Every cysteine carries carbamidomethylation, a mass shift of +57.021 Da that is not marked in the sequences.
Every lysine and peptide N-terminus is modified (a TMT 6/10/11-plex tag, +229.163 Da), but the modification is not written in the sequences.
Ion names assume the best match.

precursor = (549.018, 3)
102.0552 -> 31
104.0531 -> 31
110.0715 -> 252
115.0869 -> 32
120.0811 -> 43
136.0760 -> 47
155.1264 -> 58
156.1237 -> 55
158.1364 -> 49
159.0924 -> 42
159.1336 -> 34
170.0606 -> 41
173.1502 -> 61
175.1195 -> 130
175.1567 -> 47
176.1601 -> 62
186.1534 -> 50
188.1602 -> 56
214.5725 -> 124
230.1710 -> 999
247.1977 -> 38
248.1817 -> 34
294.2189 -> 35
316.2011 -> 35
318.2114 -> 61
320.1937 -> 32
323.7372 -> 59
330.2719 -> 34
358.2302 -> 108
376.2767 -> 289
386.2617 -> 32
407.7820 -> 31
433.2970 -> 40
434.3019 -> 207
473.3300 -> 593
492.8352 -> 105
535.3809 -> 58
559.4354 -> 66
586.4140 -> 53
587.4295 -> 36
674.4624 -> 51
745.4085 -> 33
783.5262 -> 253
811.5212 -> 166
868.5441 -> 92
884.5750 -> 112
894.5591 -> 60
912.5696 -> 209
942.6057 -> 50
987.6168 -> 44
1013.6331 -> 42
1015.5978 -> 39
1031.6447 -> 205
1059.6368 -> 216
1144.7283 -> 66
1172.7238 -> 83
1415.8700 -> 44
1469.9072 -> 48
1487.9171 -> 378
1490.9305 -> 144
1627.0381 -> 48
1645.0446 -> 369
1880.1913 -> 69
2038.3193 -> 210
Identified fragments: 376.2767 = y1 +K; 473.3300 = y2 +P; 586.4140 = y3 +L; 587.4295 = b1 +K; 294.2189 = b1^2; 674.4624 = b2 +S; 811.5212 = b3 +H; 912.5696 = b4 +T; 1059.6368 = b5 +F; 1172.7238 = b6 +L; 894.5591 = b4-H2O; 559.4354 = a1; 783.5262 = a3; 884.5750 = a4; 1031.6447 = a5; 1144.7283 = a6; 1645.0446 = p; 110.0715 = Imm-H; 120.0811 = Imm-F; 230.1710 = intact tag
Match: KSHTFLPK
Match probability: 0.99
PTMs: only the fixed ones
Chemical formula: C69[13C]12H132N15[15N]3O17
Calculated mass: 1644.0331 Da
Explained intensity: 58%
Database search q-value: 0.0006
Organism: Homo sapiens
Stretches of unproven order: none

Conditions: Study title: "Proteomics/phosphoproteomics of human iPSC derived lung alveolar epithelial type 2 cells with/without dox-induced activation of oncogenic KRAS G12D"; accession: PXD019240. This one is from Homo sapiens. The sample: strain: iPSC line with NKX2-1 GFP and SFTPC tdTomato reporters; material: iPSC-derived alveolar epithelial type 2 cells; genotype: doxycycline-inducible KRAS G12D in AAVS1; extract: whole proteome; tmt mix: doxycycline vs vehicle. Proteins were cut into peptides with trypsin. MS/MS acquired on Q Exactive HF-X. These are deconvoluted peaks, so an ion of higher charge, the precursor included, can appear at its 1+ m/z.